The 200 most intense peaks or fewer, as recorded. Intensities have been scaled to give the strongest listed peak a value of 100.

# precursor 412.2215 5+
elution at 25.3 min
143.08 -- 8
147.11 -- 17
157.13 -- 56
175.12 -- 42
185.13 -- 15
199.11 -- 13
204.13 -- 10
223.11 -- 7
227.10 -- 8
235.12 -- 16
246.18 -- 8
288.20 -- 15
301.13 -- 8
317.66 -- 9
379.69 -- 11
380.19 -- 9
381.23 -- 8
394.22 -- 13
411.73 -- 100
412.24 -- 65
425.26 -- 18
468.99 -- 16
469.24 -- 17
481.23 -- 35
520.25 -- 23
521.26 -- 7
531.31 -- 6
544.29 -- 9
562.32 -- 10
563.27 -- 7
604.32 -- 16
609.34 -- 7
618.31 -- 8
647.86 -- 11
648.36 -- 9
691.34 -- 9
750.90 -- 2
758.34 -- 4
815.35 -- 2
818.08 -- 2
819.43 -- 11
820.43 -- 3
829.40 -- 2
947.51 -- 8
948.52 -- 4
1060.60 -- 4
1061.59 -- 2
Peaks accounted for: a2 at 157.13, y1 at 175.12, b2 at 185.13, y2 at 288.20, y3 at 425.26, y4 at 562.32, y10^2 at 647.86, y10^2 isotope at 648.36, y12-H2O^2 at 750.90, y6 at 819.43, y6 isotope at 820.43, y7 at 947.51, y7 isotope at 948.52, y8 at 1060.60
Possible sequences:
1. AIPEQHSPHLKEQHHIR 99%
PTMs: none; Explained intensity: 30%; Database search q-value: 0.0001; Measured neutral mass: 2056.071 Da

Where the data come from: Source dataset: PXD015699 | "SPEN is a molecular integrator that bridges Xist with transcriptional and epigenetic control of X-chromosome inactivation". Sample: Mus musculus. Digestion of the proteins employed trypsin. Acquired on Q Exactive HF-X with HCD.